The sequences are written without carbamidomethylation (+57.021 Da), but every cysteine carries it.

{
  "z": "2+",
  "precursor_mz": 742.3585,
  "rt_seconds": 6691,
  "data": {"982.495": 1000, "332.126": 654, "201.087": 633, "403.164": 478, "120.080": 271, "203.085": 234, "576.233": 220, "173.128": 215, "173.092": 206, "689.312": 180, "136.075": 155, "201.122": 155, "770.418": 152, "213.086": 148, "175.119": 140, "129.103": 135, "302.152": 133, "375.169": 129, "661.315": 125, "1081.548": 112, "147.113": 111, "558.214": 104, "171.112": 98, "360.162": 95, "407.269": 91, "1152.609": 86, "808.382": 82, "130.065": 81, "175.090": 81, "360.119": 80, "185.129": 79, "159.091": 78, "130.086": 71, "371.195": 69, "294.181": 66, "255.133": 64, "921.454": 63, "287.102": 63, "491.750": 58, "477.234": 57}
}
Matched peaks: 147.113 (y1); 294.181 (y2); 407.269 (y3); 770.418 (y6); 982.495 (y8); 491.750 (y8(2+)); 1081.548 (y9); 1152.609 (y10); 201.087 (b2); 332.126 (b3); 403.164 (b4); 129.103 (y1-H2O); 130.086 (y1-NH3); 173.092 (a2); 375.169 (a4); 171.112 (AV internal); 175.090 (MA-CO internal); 203.085 (MA internal); 213.086 (PD internal); 302.152 (MAV internal); 477.234 (FSEL internal); 576.233 (PDFSE internal); 689.312 (PDFSEL internal); 120.080 (F immonium)
Best hit: AEMAVPDFSELFK
Reliability: 99%
Next best: none
Modifications: none | Chemical formula: C68H102N14O21S | Share of listed intensity explained: 77% | Bonds covered: 8 of 12 | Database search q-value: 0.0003 | Precursor neutral mass: 1482.702 Da

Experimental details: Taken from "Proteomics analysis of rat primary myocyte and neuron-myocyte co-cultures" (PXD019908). In terms of species, the sample is from Rattus norvegicus. Experimental condition: material: neonatal cardiomyocyte and sympathetic neuron co-culture cells; treatment: co-culture with sympathetic stellate neurons. The digestion used trypsin. These spectra were measured on Q Exactive.